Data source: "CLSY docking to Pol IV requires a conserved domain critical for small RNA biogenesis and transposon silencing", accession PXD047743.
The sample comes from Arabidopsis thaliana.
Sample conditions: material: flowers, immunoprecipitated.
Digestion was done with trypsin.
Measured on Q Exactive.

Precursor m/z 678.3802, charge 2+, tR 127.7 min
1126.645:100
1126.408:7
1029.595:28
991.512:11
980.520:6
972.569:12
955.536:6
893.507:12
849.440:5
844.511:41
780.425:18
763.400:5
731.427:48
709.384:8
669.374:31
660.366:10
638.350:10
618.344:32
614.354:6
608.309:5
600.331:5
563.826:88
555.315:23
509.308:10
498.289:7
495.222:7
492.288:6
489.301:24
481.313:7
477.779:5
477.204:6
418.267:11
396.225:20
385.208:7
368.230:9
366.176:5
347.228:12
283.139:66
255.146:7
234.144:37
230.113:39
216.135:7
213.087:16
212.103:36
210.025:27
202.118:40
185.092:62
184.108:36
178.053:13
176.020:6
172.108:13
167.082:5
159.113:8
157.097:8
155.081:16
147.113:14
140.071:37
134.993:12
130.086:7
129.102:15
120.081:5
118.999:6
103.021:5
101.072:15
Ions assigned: 147.113 [y1 +K] | 234.144 [y2 +S] | 347.228 [y3 +L] | 418.267 [y4 +A] | 489.301 [y5 +A] | 618.344 [y6 +E] | 731.427 [y7 +L] | 844.511 [y8 +L] | 972.569 [y9 +Q] | 1029.595 [y10 +G] | 1126.645 [y11 +P] | 563.826 [y11++] | 614.354 [y12++ +T] | 230.113 [b2 +QT] | 129.102 [y1-H2O] | 130.086 [y1-NH3] | 216.135 [y2-H2O] | 600.331 [y6-H2O] | 955.536 [y9-NH3] | 477.779 [y9-H2O++] | 555.315 [y11-NH3++] | 212.103 [b2-H2O] | 213.087 [b2-NH3] | 366.176 [b4-H2O] | 495.222 [b5-NH3] | 608.309 [b6-NH3] | 849.440 [b8-H2O] | 991.512 [b10-H2O] | 101.072 [a1] | 202.118 [a2] | 669.374 [p-H2O++] | 155.081 [int(PG)] | 283.139 [int(PGQ)] | 385.208 [int(LEAA)] | 396.225 [int(PGQL)] | 509.308 [int(PGQLL)] | 638.350 [int(PGQLLE)]
Top hit: QTPGQLLEAALSK, secure
Theoretical neutral mass: 1354.7456 Da
Intensity explained: 71%
Cleavages seen: 12 of 12
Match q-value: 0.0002